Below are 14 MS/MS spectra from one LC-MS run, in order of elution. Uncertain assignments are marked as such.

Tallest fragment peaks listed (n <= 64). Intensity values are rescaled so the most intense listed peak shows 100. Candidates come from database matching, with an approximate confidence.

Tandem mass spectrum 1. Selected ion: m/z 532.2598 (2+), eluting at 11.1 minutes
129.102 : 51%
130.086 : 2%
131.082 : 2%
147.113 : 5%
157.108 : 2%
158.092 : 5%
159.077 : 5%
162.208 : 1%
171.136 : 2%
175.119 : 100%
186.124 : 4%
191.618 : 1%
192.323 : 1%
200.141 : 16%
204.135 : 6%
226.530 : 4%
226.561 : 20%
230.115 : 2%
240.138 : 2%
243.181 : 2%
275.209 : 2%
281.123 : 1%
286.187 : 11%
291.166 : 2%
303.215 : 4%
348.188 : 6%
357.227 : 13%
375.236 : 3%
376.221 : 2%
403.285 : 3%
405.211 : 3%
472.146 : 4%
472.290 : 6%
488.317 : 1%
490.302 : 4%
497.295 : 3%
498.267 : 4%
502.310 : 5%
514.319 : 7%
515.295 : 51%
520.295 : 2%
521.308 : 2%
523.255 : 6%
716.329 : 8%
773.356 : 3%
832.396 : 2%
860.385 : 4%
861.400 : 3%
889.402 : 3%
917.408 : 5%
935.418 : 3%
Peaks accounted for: y1-18 = 129.10; b7 = 716.33; y2 = 204.14; precursor-18^2+ = 523.26; y4 = 348.19; y1 = 147.11; b10 = 917.41; b2 = 186.12; b9 = 860.39; b8 = 773.36; a9 = 832.40; y3 = 291.17; y1-17 = 130.09
Suggested sequence: GKRGDSDGSGK
Match probability: 85%
Competing matches: none found
Mods: none
Precursor error: -0.3 ppm

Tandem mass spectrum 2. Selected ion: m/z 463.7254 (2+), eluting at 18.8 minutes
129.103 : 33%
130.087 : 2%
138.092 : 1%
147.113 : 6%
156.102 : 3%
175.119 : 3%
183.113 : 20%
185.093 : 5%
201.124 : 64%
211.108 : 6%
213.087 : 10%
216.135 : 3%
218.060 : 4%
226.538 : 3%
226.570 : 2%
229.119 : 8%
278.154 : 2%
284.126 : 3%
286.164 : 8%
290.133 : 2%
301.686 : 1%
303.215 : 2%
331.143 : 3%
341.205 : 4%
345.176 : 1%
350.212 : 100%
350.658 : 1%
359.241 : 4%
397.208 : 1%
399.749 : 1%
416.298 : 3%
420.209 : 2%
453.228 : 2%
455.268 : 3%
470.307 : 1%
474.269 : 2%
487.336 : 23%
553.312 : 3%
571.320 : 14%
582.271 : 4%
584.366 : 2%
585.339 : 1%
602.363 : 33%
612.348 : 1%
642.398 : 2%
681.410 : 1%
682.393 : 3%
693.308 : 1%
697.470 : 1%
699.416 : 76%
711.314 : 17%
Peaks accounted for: y5 = 711.31; y4 = 582.27; b2 = 216.14; y1 = 175.12; y6^2+ = 420.21; y3 = 453.23; y5-18 = 693.31; b3 = 345.18
Suggested sequence: SKEEFMR
Match probability: 75%
Competing matches: none found

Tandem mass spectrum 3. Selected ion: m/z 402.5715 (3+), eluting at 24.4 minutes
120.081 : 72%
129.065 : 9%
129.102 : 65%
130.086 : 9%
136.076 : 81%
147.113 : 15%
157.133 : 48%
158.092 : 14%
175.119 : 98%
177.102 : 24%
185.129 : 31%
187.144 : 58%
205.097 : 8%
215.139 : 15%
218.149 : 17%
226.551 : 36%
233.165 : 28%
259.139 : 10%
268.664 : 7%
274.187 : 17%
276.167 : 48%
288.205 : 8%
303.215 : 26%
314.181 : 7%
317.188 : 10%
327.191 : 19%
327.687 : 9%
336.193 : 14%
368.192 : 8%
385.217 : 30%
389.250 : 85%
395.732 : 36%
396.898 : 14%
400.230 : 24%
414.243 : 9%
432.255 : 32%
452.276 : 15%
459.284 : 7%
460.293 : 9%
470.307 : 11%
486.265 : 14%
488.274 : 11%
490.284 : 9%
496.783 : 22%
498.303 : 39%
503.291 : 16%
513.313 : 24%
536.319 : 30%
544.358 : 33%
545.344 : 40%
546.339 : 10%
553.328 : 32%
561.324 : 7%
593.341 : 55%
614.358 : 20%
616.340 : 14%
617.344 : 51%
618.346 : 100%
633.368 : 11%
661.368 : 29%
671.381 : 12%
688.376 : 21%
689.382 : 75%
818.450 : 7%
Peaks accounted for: y1 = 175.12; imm. Y = 136.08; y4 = 545.34; b4 = 498.30; y3 = 432.26; b3 = 385.22; b5 = 661.37; y2 = 303.22; precursor-17^3+ = 396.90; y1-17 = 158.09; a4 = 470.31; a5 = 633.37; y3-18 = 414.24; b3-17 = 368.19
Suggested sequence: IRDLYLEKR
Match probability: 95%
Competing matches: none found
Mods: none
Precursor error: -0.1 ppm

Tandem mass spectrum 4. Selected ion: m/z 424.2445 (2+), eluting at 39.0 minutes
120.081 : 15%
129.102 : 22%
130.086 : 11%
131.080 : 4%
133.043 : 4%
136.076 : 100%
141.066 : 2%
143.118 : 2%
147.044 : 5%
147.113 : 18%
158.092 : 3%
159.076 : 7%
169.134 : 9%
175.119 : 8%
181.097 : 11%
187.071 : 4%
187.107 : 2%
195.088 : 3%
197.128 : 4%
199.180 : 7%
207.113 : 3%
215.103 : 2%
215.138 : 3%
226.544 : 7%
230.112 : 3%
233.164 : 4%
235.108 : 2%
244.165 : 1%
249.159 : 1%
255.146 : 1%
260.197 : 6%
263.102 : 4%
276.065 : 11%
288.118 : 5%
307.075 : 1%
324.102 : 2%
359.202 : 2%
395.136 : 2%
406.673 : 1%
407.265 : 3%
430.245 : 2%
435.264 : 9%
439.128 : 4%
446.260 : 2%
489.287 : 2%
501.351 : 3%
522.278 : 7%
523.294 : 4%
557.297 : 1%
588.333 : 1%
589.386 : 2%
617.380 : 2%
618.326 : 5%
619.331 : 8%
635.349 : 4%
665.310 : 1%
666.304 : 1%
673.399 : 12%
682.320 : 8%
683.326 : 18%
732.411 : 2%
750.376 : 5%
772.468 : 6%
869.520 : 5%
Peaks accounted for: nothing assigned
Suggested sequence: unassigned

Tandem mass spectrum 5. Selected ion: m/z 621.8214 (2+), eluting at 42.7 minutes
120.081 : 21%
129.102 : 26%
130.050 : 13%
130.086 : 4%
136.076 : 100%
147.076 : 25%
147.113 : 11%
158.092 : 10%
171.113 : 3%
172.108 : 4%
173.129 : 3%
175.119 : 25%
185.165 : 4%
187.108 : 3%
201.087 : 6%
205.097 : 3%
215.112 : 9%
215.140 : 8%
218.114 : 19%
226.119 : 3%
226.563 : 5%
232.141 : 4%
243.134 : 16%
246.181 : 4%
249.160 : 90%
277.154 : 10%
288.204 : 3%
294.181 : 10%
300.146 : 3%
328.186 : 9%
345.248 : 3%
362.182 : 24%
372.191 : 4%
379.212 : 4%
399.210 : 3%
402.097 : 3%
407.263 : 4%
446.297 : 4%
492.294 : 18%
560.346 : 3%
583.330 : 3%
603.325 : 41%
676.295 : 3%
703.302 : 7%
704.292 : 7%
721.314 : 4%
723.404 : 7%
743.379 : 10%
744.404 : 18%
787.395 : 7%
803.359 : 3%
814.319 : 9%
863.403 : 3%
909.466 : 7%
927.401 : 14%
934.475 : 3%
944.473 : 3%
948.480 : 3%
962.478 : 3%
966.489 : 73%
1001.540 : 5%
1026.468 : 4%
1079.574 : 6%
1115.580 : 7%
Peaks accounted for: imm. Y = 136.08; a2 = 249.16; y9 = 966.49; y1-18 = 129.10; y1 = 147.11; b2 = 277.15; y8 = 909.47; y6 = 723.40; y10 = 1079.57; y1-17 = 130.09; y4 = 446.30; y2 = 246.18; y5 = 560.35; y9-18 = 948.48; y3 = 345.25; internal IG = 171.11
Suggested sequence: YIGGEYNTVVK
Match probability: 99%
Competing matches: none found
Mods: none
Precursor error: -0.8 ppm

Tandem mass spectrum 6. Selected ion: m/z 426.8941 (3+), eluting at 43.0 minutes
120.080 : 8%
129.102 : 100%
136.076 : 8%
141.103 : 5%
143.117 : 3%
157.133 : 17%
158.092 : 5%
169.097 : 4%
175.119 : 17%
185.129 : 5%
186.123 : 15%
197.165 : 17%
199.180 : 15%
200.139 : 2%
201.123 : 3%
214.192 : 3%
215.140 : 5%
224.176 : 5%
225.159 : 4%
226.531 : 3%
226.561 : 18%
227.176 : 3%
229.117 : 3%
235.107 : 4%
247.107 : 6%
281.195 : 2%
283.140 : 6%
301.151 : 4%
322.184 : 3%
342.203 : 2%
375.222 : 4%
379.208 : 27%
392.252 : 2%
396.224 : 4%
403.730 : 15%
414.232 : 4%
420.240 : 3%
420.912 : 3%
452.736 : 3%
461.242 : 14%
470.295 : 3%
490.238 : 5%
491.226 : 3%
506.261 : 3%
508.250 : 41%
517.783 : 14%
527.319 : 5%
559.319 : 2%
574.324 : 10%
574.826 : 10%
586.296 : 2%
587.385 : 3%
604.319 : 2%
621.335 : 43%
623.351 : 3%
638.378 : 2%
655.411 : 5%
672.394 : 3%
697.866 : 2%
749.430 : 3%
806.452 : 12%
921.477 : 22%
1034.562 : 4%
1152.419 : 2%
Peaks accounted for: nothing assigned
Suggested sequence: unassigned
Seems to contain ions of: KLLDGKLEGFR (3+), giving y1 = 175.12; y3 = 379.21; b4 = 470.30; y4 = 508.25; b5 = 527.32; y5 = 621.34; b6 = 655.41; y6 = 749.43; y7 = 806.45; y8 = 921.48; y9 = 1034.56

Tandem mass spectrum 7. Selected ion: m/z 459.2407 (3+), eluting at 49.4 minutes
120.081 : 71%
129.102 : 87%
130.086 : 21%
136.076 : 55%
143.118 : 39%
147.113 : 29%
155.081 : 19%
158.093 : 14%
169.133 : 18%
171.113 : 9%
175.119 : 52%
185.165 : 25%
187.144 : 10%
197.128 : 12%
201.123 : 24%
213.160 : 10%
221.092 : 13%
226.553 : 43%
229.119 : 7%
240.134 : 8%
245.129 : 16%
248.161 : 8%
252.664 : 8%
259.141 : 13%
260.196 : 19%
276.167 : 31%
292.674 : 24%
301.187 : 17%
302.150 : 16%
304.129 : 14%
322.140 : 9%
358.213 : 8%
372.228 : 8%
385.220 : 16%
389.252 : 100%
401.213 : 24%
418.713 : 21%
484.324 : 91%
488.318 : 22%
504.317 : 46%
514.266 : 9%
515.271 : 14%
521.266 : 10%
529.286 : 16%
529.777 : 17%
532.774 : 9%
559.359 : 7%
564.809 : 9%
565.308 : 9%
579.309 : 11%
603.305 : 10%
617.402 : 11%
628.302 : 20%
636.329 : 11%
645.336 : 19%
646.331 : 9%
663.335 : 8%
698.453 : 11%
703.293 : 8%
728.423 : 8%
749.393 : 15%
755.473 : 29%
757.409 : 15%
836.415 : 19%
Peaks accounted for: y1-18 = 129.10; imm. F = 120.08; y1 = 147.11; y1-17 = 130.09; y2 = 260.20; b4^2+ = 245.13; b5 = 636.33; y9^2+ = 565.31
Suggested sequence: VM[+15.9949]NKFFGEFLK
Match probability: 60%
Competing matches: none found

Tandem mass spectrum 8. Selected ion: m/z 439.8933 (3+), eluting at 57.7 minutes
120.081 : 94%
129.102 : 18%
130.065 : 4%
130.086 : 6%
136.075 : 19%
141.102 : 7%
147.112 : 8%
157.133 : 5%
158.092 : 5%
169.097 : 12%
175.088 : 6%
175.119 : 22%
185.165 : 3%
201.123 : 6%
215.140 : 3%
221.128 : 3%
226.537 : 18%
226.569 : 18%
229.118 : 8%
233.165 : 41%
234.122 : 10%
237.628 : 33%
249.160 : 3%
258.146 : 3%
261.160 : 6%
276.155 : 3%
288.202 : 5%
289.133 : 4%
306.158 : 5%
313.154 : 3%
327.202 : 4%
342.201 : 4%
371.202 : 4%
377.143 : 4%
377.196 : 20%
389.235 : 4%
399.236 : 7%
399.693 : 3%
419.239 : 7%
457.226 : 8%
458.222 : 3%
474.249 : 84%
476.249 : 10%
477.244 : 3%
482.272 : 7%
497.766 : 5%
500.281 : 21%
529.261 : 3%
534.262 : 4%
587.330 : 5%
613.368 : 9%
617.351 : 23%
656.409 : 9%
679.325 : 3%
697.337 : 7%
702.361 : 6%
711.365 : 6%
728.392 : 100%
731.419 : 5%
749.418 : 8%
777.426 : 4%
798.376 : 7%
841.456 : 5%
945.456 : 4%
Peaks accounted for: nothing assigned
Suggested sequence: unknown
Seems to contain ions of: RLETLDIPAMR (3+), giving y1 = 175.12; y2 = 306.16; y3 = 377.20; b3 = 399.24; y4 = 474.25; b4 = 500.28; y5 = 587.33; b5 = 613.37; y6 = 702.36; b6 = 728.39

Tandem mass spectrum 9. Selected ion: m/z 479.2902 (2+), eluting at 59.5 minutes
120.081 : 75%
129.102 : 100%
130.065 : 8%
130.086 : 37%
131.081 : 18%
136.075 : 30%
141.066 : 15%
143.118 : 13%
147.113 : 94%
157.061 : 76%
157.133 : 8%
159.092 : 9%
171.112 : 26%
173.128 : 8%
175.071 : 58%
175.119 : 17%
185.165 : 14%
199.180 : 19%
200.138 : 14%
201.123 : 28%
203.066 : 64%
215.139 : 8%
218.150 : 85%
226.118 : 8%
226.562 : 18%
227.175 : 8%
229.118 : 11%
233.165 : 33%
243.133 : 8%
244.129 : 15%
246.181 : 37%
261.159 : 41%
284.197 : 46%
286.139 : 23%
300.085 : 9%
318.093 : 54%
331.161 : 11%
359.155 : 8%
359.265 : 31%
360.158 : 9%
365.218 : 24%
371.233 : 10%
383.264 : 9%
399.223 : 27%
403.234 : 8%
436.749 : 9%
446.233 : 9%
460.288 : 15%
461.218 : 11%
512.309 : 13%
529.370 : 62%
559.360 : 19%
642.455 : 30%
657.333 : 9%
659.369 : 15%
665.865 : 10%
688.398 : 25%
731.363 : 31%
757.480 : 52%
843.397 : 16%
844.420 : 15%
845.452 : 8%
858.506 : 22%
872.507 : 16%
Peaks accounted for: nothing assigned
Suggested sequence: unknown
Seems to contain ions of: SDDLGILVK (2+), giving y1 = 147.11; b2 = 203.07; y2 = 246.18; b3 = 318.09; y3 = 359.27; y5 = 529.37; y6 = 642.46; y7 = 757.48; y8 = 872.51

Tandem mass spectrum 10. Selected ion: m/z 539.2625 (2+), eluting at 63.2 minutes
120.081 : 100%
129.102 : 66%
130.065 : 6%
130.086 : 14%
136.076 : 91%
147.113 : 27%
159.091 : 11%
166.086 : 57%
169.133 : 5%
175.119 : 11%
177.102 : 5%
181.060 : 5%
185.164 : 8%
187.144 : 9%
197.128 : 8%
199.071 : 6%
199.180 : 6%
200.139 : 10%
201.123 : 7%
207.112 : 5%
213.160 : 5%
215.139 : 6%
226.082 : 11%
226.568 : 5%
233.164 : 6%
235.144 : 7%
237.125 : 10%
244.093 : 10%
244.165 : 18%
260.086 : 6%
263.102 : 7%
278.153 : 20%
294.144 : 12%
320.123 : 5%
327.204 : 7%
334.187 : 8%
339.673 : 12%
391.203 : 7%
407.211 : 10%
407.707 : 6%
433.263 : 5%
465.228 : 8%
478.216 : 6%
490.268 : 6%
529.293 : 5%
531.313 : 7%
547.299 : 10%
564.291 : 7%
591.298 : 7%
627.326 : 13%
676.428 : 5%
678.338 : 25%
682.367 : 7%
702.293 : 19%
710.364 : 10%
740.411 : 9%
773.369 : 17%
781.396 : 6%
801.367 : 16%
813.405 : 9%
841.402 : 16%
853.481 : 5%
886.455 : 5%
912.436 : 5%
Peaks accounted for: nothing assigned
Suggested sequence: not identified

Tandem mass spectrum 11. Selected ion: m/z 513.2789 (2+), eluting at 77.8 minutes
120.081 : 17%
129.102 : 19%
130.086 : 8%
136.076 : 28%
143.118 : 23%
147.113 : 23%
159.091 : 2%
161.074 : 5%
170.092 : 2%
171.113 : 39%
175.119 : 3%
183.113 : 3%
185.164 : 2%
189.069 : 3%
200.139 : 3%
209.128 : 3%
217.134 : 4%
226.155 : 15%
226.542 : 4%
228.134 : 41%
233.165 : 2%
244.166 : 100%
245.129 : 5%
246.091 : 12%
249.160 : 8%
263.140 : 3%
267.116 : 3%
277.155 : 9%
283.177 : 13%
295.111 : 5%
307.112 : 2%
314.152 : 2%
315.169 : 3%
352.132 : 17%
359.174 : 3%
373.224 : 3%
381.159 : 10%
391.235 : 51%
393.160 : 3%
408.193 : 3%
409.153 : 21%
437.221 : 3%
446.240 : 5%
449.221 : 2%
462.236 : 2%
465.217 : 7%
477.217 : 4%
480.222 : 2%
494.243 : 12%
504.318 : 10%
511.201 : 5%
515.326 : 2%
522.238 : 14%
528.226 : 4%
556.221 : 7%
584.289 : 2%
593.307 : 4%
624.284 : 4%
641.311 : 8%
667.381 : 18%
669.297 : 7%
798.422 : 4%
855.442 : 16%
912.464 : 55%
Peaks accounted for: nothing assigned
Suggested sequence: unassigned

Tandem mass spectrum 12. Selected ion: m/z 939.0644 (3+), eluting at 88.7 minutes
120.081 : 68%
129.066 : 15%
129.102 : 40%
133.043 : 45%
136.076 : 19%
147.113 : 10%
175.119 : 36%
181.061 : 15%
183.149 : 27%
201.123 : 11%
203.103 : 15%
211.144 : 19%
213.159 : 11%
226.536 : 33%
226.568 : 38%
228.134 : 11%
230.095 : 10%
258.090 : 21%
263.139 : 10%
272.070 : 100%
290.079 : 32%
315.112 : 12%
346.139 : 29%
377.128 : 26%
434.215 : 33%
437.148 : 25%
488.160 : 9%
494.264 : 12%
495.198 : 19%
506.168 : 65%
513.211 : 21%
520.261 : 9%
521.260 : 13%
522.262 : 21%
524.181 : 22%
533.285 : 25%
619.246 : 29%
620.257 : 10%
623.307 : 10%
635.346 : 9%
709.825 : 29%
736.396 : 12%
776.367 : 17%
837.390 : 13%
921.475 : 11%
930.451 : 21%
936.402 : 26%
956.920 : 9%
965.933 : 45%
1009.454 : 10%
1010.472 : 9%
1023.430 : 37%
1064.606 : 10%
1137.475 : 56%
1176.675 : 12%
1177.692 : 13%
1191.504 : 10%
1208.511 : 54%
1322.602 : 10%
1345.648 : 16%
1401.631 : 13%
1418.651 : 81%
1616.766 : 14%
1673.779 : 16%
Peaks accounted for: nothing assigned
Suggested sequence: unknown

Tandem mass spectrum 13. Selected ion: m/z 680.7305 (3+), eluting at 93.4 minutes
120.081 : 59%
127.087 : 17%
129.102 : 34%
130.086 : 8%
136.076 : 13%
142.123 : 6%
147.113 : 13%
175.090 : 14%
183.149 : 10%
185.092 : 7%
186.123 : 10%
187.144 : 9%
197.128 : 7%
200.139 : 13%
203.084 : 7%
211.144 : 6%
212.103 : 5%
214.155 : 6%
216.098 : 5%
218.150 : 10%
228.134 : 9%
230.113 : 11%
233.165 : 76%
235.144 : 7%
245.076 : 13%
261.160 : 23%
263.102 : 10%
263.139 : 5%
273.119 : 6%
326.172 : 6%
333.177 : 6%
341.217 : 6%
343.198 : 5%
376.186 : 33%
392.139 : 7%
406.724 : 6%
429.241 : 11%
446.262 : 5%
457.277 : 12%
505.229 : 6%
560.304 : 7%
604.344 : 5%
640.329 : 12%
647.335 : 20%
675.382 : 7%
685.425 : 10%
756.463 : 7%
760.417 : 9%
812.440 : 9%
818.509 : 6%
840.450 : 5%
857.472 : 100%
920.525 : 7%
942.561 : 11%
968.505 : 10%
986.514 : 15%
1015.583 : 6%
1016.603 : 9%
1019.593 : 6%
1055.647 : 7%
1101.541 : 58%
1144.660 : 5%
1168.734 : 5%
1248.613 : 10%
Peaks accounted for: nothing assigned
Suggested sequence: no peptide assigned

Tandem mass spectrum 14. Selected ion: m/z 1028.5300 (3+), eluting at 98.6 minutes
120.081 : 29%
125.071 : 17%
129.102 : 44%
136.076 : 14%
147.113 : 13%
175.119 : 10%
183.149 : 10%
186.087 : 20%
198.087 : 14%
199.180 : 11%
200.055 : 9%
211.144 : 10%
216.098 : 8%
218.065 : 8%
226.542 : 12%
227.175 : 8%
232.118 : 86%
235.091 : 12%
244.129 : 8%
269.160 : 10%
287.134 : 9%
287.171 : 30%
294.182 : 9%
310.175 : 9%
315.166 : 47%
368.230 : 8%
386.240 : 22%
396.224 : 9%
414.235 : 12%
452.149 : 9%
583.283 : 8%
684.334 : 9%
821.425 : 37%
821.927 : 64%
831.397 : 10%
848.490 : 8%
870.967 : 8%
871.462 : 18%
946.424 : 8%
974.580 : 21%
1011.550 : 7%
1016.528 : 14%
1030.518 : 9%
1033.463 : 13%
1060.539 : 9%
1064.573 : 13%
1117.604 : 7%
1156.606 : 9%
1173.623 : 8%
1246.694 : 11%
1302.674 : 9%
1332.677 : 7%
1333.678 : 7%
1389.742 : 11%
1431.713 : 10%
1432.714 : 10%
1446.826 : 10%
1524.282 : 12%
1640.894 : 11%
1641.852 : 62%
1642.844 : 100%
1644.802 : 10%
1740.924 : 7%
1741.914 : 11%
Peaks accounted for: y1-18 = 129.10; imm. F = 120.08; y1 = 147.11; y12 = 1246.69; y14 = 1446.83; y2 = 294.18; y8 = 848.49; b2 = 244.13; y20^2+ = 1117.60
Suggested sequence: DKTENFDFFKEHVTVGDIIGVEGIVFK
Match probability: 75%
Competing matches: NTVVLEDNAMKGPYLRFWENGLLFTR, 5%

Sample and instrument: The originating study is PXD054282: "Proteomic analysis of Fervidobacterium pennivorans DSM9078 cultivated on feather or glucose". Origin (species): Fervidobacterium pennivorans DSM 9078. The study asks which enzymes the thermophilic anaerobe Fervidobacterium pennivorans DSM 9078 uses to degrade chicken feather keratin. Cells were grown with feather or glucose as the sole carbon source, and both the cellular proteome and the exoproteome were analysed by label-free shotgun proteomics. The sample: strain: DSM 9078; genome: CP003260. Proteolytic enzyme: trypsin. Spectrometer: Orbitrap Exploris 480.